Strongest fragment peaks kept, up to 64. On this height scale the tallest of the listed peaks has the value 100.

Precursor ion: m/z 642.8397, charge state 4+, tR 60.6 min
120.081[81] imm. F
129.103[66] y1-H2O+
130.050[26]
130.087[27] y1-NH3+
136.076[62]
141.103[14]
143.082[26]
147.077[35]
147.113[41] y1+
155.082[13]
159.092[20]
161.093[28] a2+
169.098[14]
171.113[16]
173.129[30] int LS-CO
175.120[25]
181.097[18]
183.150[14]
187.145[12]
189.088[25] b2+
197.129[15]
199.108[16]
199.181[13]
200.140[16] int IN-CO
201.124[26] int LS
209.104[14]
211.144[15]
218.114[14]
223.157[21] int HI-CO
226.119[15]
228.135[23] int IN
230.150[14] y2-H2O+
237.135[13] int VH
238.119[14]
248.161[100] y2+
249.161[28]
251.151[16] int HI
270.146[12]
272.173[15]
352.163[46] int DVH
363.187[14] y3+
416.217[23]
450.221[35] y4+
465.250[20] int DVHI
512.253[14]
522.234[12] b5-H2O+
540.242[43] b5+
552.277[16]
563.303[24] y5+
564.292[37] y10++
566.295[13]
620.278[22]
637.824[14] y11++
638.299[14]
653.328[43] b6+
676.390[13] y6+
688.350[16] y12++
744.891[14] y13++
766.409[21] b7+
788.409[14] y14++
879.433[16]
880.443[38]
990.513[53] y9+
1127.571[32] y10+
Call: STDVHIINLSLTFHGQELLSDTK
Match confidence: confident, 99%
Also possible: nothing close
Cleavages seen: 16 of 22 | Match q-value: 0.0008 | Protein: ATP-binding cassette sub-family F member 2 (ABCF2, Q9UG63) | Position in protein: 83-105 | Species: Homo sapiens

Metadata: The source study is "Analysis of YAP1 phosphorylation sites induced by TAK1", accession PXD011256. Source species: Homo sapiens. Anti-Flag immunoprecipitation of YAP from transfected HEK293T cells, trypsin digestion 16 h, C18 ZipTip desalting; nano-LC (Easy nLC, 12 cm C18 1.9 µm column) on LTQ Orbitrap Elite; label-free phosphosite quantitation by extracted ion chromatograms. Experimental condition: strain: HEK293T; material: cells; genotype: Flag-YAP with HA-TAK1 overexpression; extract: anti-Flag immunoprecipitate (YAP). Protease for the digest: trypsin. MS2 spectra: HCD, acquired on LTQ Orbitrap Elite.